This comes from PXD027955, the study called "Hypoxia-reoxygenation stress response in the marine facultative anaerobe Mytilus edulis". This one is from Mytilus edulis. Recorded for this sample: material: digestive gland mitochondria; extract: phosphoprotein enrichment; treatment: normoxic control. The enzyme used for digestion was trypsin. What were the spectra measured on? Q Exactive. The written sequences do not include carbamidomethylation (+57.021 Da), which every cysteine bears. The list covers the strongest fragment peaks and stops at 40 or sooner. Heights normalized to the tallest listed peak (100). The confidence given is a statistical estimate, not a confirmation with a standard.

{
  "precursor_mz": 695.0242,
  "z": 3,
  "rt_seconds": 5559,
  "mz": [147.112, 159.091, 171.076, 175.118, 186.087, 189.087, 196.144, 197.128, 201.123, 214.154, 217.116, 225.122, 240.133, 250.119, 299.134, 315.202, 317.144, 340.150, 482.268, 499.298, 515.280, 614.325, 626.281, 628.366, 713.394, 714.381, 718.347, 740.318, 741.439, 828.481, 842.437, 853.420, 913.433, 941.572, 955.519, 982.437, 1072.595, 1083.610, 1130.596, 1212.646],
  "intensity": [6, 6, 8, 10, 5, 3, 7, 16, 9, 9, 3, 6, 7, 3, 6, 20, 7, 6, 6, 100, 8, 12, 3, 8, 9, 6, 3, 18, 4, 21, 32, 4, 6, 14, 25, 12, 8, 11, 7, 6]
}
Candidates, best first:
* QLDTNADLEKIEVDPINR (0.90)
Calculated monoisotopic mass: 2082.0593 Da
Matched intensity: 59%
Cleavages seen: 8 of 17
Observed mass: 2082.051 Da
Order taken from the database: Q1-L8, P15-N17
Peak assignments:
| m/z | ion |
|---|---|
| 175.118 | y1 |
| 186.087 | int. NA |
| 214.154 | a2 |
| 225.122 | b2-NH3 |
| 340.150 | b3-NH3 |
| 482.268 | y4-NH3 |
| 499.298 | y4 |
| 614.325 | y5 |
| 626.281 | b6-NH3 |
| 713.394 | y6 |
| 740.318 | b7-H2O |
| 842.437 | y7 |
| 955.519 | y8 |
| 982.437 | b9-H2O |
| 1083.610 | y9 |
| 1212.646 | y10 |